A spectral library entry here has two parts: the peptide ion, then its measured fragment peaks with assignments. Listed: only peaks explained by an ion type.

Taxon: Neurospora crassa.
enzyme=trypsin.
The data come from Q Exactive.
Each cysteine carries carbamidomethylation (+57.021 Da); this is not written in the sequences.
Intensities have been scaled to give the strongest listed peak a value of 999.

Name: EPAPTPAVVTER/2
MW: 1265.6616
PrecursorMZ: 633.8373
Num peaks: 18
102.056 76 a_1
157.110 36 y_1-H2O
158.093 107 y_1-NH3
175.120 473 y_1
199.108 288 a_2
227.103 77 b_2
268.166 88 internal PAV
270.146 82 a_3
386.224 170 y_7++
405.209 77 y_3
478.232 42 b_5-H2O
504.278 120 y_4
603.346 168 y_5
674.388 126 y_6
771.438 999 y_7
872.474 93 y_8
969.537 357 y_9
1040.579 137 y_10
Match confidence: 99%

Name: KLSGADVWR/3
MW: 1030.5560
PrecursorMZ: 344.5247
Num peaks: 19
112.088 57 imm R-NH3
157.109 54 y_1-H2O
158.092 167 y_1-NH3
159.092 278 imm W
172.590 40 y_2-NH3++
175.120 851 y_1
214.191 36 a_2
216.098 43 internal SGA
242.186 49 b_2
286.140 122 internal ADV
329.217 39 b_3
331.127 52 internal SGAD
358.246 33 a_4
361.199 999 y_2
386.240 104 b_4
457.279 91 b_5
460.268 165 y_3
572.310 171 b_6
575.295 136 y_4
Match confidence: 99%